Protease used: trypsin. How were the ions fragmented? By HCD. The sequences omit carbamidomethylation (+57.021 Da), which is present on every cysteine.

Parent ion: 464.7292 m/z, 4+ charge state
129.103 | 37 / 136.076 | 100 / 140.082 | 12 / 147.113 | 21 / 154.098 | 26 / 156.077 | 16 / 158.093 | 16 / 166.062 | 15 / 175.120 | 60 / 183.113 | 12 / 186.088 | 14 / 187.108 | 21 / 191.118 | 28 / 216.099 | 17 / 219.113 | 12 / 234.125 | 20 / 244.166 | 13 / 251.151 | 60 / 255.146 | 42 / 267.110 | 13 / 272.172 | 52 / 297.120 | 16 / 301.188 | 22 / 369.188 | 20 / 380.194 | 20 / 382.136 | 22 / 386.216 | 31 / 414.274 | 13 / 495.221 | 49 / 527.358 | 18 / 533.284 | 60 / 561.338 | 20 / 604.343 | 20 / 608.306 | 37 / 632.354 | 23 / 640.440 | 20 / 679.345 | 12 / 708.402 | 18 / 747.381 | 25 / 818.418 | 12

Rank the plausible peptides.
- LHEDLAGSSQADVFNPR - firm, 99%

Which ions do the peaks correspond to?
158.093: y1-NH3, 175.120: y1, 216.099: SQ internal, 251.151: b2, 255.146: y2-NH3, 267.110: HE internal, 272.172: y2, 369.188: y3-NH3, 380.194: b3, 382.136: HED internal, 386.216: y3, 495.221: b4, 533.284: y4, 608.306: b5, 632.354: y5, 679.345: b6, 747.381: y6, 818.418: y7

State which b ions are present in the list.
b2, b3, b4, b5 and b6.

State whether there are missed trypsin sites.
Zero.

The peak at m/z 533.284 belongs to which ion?
The signal at m/z 533.284 is annotated y4: the last 4 residues (FNPR), charge 1+.